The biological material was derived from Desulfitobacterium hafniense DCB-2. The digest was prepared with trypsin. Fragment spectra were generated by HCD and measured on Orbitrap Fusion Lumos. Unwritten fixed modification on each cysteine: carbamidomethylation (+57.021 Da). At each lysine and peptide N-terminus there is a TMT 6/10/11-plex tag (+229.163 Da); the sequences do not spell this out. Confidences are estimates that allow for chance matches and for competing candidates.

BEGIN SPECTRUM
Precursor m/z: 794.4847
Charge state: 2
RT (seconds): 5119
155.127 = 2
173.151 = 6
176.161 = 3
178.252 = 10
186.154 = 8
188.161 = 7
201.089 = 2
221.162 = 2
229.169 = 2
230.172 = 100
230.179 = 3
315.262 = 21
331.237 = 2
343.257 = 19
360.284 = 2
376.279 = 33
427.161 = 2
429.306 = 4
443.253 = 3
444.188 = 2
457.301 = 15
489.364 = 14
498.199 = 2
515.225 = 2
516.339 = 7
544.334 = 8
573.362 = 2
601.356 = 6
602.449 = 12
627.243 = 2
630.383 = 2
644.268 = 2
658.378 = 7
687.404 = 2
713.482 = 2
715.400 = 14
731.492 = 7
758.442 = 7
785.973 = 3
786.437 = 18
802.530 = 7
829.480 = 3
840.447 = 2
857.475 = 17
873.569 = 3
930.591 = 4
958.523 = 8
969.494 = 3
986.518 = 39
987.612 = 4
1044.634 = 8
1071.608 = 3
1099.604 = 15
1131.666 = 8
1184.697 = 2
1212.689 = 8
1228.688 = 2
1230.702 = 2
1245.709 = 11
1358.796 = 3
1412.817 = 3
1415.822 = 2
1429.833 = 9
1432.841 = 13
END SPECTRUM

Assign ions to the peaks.
376.279 → y1
489.364 → y2
602.449 → y3
731.492 → y4
802.530 → y5
873.569 → y6
930.591 → y7
987.612 → y8
1044.634 → y9
1131.666 → y10
1245.709 → y11
343.257 → b1
457.301 → b2
544.334 → b3
601.356 → b4
658.378 → b5
715.400 → b6
786.437 → b7
857.475 → b8
986.518 → b9
1099.604 → b10
1212.689 → b11
713.482 → y4-H2O
1228.688 → y11-NH3
840.447 → b8-NH3
969.494 → b9-NH3
315.262 → a1
429.306 → a2
516.339 → a3
573.362 → a4
630.383 → a5
687.404 → a6
758.442 → a7
829.480 → a8
958.523 → a9
1071.608 → a10
1184.697 → a11
785.973 → precursor-NH3^2
201.089 → internal AE
230.172 → intact tag

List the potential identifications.
INSGGGAAELLK [very high, 99%]

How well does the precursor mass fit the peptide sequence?
Error +9.5 ppm vs. calculated m/z 794.4772.

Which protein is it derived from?
L-lactate permease (Dhaf_3391, B8G2Q9), residues 437 to 448.

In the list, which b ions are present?
b1, b2, b3, b4, b5, b6, b7, b8, b9, b10 and b11.